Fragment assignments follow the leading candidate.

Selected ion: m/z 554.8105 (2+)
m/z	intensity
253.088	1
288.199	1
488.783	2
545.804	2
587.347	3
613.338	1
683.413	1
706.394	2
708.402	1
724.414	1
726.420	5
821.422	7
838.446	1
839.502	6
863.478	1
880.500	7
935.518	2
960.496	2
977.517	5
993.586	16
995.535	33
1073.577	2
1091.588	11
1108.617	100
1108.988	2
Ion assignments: 253.09 -> b2, 288.20 -> y2, 488.78 -> y8-NH3++, 545.80 -> parent-H2O++, 587.35 -> y5, 706.39 -> b6, 726.42 -> y6-NH3, 821.42 -> b7, 839.50 -> y7-NH3, 960.50 -> b8-NH3, 977.52 -> b8, 993.59 -> y8, 1108.62 -> parent
Best match: DHIRALDRL 0.99
Modified residues: none
Theoretical neutral mass: 1107.6149 Da
Precursor mass error: -7.6 ppm
Bonds covered: 6 of 8
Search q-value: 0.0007
Neutral mass: 1107.606 Da
Order not fixed by the main ion series: I3-R4, A5-L6

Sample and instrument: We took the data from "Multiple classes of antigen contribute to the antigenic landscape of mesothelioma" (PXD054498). Species of origin: Homo sapiens. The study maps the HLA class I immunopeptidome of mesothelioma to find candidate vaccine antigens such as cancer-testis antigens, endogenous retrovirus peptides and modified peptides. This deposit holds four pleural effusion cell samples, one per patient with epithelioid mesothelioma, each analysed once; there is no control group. Sample conditions: material: pleural effusion cells; clinical group: epithelioid malignant pleural mesothelioma; extract: HLA class I peptides (W6/32 immunoprecipitation). Enzyme field: none; sample not digested. Spectrometer: Bruker Daltonics timsTOF series.